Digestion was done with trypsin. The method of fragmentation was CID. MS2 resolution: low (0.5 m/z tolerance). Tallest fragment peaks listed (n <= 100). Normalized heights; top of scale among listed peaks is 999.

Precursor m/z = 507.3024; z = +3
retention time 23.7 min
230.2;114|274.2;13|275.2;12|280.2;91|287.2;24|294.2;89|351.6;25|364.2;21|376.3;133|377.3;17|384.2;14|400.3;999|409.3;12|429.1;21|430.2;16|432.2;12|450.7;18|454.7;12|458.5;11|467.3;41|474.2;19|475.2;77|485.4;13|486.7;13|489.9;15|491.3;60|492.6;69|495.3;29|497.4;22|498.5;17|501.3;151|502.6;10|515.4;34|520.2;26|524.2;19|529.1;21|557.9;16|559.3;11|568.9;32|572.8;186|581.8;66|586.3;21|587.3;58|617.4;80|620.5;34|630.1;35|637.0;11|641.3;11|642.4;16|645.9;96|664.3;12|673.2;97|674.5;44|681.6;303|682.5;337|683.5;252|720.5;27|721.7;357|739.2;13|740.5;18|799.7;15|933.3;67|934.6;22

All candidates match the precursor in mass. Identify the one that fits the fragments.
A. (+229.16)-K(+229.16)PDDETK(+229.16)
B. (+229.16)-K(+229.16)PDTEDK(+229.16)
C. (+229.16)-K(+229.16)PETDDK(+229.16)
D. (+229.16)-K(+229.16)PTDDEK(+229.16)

B, (+229.16)-K(+229.16)PDTEDK(+229.16).

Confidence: very high, 98%
Peak assignments:
376.3	y1
491.3	y2
721.7	y4
933.3	y6
467.3	y6^2+
587.3	b1
294.2	b1^2+
400.3	b3^2+
515.4	b5^2+
572.8	b6^2+
501.3	precursor-18^3+
377.3	y1 isotope